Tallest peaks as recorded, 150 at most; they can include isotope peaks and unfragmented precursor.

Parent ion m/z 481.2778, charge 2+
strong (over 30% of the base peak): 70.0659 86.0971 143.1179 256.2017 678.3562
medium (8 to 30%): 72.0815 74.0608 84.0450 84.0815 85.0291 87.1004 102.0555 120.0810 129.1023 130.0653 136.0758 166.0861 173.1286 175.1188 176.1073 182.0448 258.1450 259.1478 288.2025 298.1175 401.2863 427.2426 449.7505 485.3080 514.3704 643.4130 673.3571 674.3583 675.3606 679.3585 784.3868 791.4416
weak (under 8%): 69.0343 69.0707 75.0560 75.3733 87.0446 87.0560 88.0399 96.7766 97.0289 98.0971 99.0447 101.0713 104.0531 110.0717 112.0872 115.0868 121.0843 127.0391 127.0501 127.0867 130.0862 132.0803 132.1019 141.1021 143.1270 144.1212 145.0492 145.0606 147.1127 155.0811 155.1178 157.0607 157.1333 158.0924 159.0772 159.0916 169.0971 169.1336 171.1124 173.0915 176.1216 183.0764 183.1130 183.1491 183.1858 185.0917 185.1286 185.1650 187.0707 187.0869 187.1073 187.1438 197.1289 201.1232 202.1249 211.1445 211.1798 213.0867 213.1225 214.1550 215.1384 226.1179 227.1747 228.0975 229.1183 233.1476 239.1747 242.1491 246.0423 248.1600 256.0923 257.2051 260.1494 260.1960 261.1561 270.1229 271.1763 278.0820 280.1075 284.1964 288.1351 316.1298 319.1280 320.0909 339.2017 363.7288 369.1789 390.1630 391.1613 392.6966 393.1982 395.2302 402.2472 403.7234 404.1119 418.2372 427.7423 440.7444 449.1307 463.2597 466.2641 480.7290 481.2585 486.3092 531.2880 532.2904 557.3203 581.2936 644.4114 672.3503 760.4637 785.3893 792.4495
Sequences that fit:
1. (cam)-LLFENLR, probability 85%
Modified residues: carbamidomethylation on the N-terminus
Formula: C44H72N12O12
Theoretical neutral mass: 960.5393 Da
Mass error: +1.9 ppm
Backbone bonds with an ion: 6 of 6
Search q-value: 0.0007
Measured neutral mass: 960.541 Da
Order not fixed by the main ion series: none
Assigned peaks: 84.05 = imm E-H2O, 86.10 = imm L/I, 87.06 = imm N, 87.10 = imm L/I isotope, 102.06 = imm E, 112.09 = imm R-NH3, 120.08 = imm F, 121.08 = imm F isotope, 143.12 = a1, 144.12 = a1 isotope, 158.09 = y1-NH3, 171.11 = b1, 175.12 = y1, 176.12 = y1 isotope, 256.20 = a2, 257.21 = a2 isotope, 271.18 = y2-NH3, 284.20 = b2, 288.20 = y2, 391.16 = internal FEN, 402.25 = y3, 531.29 = y4, 532.29 = y4 isotope, 678.36 = y5, 679.36 = y5 isotope, 791.44 = y6, 792.45 = y6 isotope

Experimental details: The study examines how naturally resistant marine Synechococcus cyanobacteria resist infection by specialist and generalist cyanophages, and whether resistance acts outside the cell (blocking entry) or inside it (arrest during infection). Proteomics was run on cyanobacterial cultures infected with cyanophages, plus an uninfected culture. Sample conditions: organism: Synechococcus; treatment: cyanophage infection. The peptides come from proteins digested with trypsin. The instrument was Q Exactive, and the fragmentation method was HCD.